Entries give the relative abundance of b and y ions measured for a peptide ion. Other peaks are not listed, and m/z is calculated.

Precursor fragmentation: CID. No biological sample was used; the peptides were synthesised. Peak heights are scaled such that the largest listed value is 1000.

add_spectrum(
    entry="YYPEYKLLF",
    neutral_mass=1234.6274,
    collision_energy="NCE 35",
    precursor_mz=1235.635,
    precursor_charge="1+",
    x=[520.3494, 553.2293, 683.4127, 716.2926, 844.3876, 909.5081, 957.4716, 1070.5557, 1072.5714],
    ab=[30, 10, 40, 60, 80, 220, 440, 1000, 10],
    ann=["y4+", "b4+", "y5+", "b5+", "b6+", "y7+", "b7+", "b8+", "y8+"]
)

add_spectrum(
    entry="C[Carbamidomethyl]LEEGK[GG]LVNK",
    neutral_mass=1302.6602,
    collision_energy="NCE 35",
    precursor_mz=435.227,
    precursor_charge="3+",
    x=[147.1128, 237.1577, 261.1557, 274.1220, 358.2267, 360.2242, 386.7374, 403.1646, 416.1869, 451.2587, 473.3082, 515.7800, 522.2631, 532.2072, 572.3220, 579.2846, 589.2286, 772.4676, 831.3665, 944.4506],
    ab=[40, 20, 190, 80, 100, 250, 100, 100, 1000, 30, 460, 120, 60, 80, 50, 80, 50, 20, 20, 20],
    ann=["y1+", "y4++", "y2+", "b2+", "y5++", "y3+", "y6++", "b3+", "b6++", "y7++", "y4+", "y8++", "b8++", "b4+", "y9++", "b9++", "b5+", "y6+", "b6+", "b7+"]
)

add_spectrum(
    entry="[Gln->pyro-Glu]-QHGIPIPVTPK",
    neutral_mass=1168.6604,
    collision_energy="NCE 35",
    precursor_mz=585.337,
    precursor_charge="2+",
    x=[244.1656, 249.0982, 258.6319, 306.1197, 345.2133, 363.7003, 419.2037, 463.7584, 512.2847, 516.2565, 529.8215, 541.3344, 629.3406, 654.4185, 751.4713, 825.4617, 921.5768, 926.5094, 1023.5622],
    ab=[40, 90, 10, 120, 30, 30, 440, 10, 20, 10, 20, 260, 140, 10, 1000, 30, 40, 30, 20],
    ann=["y2+", "b2+", "b5++", "b3+", "y3+", "b7++", "b4+", "b9++", "b10++", "b5+", "y10++", "y5+", "b6+", "y6+", "y7+", "b8+", "y9+", "b9+", "b10+"]
)

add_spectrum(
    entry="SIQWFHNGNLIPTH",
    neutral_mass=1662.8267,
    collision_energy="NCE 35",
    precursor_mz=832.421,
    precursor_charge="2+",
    x=[257.1244, 329.1819, 354.1772, 467.2613, 515.2612, 542.7516, 580.3453, 599.2936, 662.3297, 668.3333, 732.3625, 751.4097, 754.8859, 788.9046, 799.3886, 865.4526, 913.4315, 970.4530, 1002.5115, 1084.4958, 1149.5800, 1197.5800, 1310.6641, 1335.6593, 1508.7645],
    ab=[10, 20, 370, 50, 20, 10, 10, 20, 20, 30, 50, 30, 10, 50, 60, 50, 30, 10, 120, 30, 70, 120, 1000, 40, 60],
    ann=["y2+", "b3+", "y3+", "y4+", "b4+", "b9++", "y5+", "b10++", "b5+", "y11++", "y12++", "y7+", "b13++", "y13++", "b6+", "y8+", "b7+", "b8+", "y9+", "b9+", "y10+", "b10+", "b11+", "y11+", "b13+"]
)

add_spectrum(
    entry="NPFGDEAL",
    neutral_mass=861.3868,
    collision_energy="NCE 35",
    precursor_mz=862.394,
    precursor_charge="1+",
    x=[359.1714, 416.1928, 504.2300, 531.2198, 651.2985, 660.2624, 731.2995, 748.3512],
    ab=[90, 40, 60, 190, 320, 520, 1000, 470],
    ann=["b3+", "b4+", "y5+", "b5+", "y6+", "b6+", "b7+", "y7+"]
)